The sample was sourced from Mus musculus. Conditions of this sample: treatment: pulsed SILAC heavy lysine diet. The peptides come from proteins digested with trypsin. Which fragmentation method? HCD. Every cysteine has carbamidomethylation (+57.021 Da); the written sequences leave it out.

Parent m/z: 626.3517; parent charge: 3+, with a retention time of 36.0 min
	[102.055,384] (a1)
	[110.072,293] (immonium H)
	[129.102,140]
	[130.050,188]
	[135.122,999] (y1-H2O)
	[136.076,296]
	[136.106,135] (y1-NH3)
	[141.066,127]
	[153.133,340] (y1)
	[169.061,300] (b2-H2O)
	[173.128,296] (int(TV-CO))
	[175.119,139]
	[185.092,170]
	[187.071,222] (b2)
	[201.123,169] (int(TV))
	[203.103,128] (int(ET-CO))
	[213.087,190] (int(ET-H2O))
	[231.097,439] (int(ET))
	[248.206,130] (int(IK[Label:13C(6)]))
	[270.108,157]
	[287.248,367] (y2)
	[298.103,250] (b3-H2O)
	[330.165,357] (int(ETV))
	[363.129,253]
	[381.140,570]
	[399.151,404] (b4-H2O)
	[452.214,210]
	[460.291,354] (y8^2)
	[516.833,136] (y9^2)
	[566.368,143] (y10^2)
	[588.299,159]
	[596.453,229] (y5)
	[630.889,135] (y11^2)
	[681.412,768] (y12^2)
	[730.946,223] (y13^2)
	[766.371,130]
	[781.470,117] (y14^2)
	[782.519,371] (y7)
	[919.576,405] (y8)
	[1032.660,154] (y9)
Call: EGETVTEVIHGEPVIK[Label:13C(6)]K[Label:13C(6)]
Confidence: 99%
Modifications: a heavy SILAC label on K16 and a heavy SILAC label on K17; Molecular formula: C70[13C]12H137N21O28; Monoisotopic mass: 1876.0345 Da; Precursor mass error: -0.6 ppm; Backbone bonds with an ion: 12 of 16; Organism: Mus musculus; Observed mass: 1876.033 Da; Order not shown by the fragments: E1-G2, G11-E12, P13-I15